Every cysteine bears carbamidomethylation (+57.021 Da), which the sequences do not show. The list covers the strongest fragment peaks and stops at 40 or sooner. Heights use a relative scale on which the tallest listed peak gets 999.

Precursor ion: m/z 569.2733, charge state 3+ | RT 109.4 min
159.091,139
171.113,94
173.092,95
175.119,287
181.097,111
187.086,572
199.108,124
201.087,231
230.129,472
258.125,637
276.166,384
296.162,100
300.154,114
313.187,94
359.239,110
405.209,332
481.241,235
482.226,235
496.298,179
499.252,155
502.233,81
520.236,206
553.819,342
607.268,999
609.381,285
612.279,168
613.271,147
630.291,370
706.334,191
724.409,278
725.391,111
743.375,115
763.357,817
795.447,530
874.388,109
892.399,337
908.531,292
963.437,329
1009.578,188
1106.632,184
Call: QALADMIAEGVSDETR, firm, 99%
Chemical formula: C69H116N20O28S
Matched intensity: 55%
Cleavages seen: 12 of 15
Protein match: NADH-quinone oxidoreductase (nuoG, Q5LPS5)
Protein positions: 424-439
Precursor neutral mass: 1704.798 Da
Residues whose order the peaks leave open: Q1-L3, A4-D5
Matched peaks: y5 = 607.268, y7 = 763.357, y2 = 276.166, b6 = 630.291, y8 = 892.399, y3 = 405.209, y9 = 963.437, y1 = 175.119, b5-H2O = 481.241, y9^2 = 482.226, int AE = 201.087, y4 = 520.236, y6 = 706.334, b6-H2O = 612.279, b5 = 499.252, b7 = 743.375, int LAD = 300.154, y8-H2O = 874.388, b3-NH3 = 296.162, int AE-CO = 173.092, b3 = 313.187
Apparently also in the isolation window: AWIDDPTLADLHALR, charge 3, m/z 569.63; its peaks: b2 = 258.125, y3 = 359.239, y4 = 496.298, y5 = 609.381, y6 = 724.409, y7 = 795.447, y8 = 908.531, y9 = 1009.578, y10 = 1106.632

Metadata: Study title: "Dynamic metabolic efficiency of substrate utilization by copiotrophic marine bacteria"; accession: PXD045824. Organisms in this study: Alteromonas macleodii and Ruegeria pomeroyi DSS-3. Two copiotrophic marine bacteria, Ruegeria pomeroyi DSS-3 and Alteromonas macleodii MIT1002, were grown in batch culture on glucose, acetate, or both at equal carbon equivalents. Growth, uptake, respiration and gene and protein expression were followed through the growth cycle to understand determinants of bacterial growth and carbon use efficiency. Proteomes of biological triplicates were measured by label-free LC-MS/MS. Conditions of this sample: strain: DSS-3; material: cells; medium: acetate. Enzyme: trypsin. Spectrometer: Orbitrap Fusion.